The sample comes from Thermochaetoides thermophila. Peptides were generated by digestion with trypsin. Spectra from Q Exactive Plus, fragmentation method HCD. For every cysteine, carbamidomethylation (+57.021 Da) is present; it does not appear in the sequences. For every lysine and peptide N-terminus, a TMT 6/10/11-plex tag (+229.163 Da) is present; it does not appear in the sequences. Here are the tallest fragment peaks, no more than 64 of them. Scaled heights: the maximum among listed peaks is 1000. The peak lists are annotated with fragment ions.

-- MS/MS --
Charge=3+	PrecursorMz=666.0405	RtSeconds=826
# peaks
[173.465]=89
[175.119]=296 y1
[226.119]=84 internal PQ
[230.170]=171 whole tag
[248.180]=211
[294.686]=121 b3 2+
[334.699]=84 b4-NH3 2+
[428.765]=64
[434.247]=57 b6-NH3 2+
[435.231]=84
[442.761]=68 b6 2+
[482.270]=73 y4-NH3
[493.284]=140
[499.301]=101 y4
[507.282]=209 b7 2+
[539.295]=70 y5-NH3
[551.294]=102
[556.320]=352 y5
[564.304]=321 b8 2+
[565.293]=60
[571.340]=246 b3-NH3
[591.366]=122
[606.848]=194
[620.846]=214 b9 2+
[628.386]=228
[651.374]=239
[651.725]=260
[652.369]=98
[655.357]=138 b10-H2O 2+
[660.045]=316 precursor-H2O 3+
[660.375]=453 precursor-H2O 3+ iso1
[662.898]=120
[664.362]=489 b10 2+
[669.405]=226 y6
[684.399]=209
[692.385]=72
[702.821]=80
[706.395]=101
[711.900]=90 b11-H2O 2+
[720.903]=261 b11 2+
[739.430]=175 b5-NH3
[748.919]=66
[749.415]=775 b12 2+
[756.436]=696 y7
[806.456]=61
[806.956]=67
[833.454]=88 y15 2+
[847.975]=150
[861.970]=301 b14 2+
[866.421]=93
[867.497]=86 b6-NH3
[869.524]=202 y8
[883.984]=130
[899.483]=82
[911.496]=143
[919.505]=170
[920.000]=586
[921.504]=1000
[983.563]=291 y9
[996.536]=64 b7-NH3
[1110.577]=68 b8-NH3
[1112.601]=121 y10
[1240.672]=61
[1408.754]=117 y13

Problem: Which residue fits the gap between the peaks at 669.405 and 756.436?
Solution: gap=87.031; residue=serine (S); residue mass=87.032

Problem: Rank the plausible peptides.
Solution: TTRPAQENISLGPQVR (almost certain, 99%)

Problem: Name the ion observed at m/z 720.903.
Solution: You are looking at b11 2+ at m/z 720.903, which corresponds to the first 11 residues (TTRPAQENISL), charge 2+.